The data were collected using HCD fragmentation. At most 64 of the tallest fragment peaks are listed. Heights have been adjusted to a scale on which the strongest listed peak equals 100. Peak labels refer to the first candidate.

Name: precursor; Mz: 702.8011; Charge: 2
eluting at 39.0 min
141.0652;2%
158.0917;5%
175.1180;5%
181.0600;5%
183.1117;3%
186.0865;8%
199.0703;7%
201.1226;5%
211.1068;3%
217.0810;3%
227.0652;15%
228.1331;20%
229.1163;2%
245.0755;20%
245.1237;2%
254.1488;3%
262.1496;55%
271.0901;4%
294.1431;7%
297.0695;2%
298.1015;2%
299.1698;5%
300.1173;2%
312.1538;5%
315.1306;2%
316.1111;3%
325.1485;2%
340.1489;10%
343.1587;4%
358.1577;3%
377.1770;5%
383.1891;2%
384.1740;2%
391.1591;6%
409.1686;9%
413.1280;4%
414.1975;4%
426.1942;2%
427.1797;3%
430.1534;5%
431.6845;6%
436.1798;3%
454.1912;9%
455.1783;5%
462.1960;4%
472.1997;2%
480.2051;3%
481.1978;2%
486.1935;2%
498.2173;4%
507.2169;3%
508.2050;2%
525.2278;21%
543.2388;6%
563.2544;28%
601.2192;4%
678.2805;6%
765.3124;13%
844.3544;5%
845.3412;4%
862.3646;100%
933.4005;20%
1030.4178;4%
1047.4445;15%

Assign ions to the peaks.
y1 175.1180
y2 262.1496
y3 377.1770
y4 563.2544
y5 678.2805
y6 765.3124
y7 862.3646
y7++ 431.6845
y8 933.4005
y9 1047.4445
b2 245.0755
b3 358.1577
b4 472.1997
b5 543.2388
y1-NH3 158.0917
y2-NH3 245.1237
y7-H2O 844.3544
y7-NH3 845.3412
y9-NH3 1030.4178
b2-H2O 227.0652
b3-H2O 340.1489
b4-H2O 454.1912
b4-NH3 455.1783
b5-H2O 525.2278
a2 217.0810
int(NA) 186.0865
int(DL-CO) 201.1226
int(LN) 228.1331
int(DL) 229.1163
int(LNA) 299.1698
int(PSD) 300.1173
int(DLN) 343.1587
int(DLNA) 414.1975
int(PSDW) 486.1935
int(PSDWD) 601.2192

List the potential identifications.
Q[Deamidated]DLNAPSDWDSR
Confidence in the match: near certain

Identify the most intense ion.
Ion y7 is the peak at m/z 862.3646: the last 7 residues (PSDWDSR), charge 1+.

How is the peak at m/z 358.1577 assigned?
The signal at m/z 358.1577 is annotated b3: the first 3 residues (QDL), charge 1+.

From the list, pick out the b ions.
b2, b3, b4 and b5.

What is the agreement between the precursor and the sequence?
m/z (calc) = 702.8049; error = -5.5 ppm.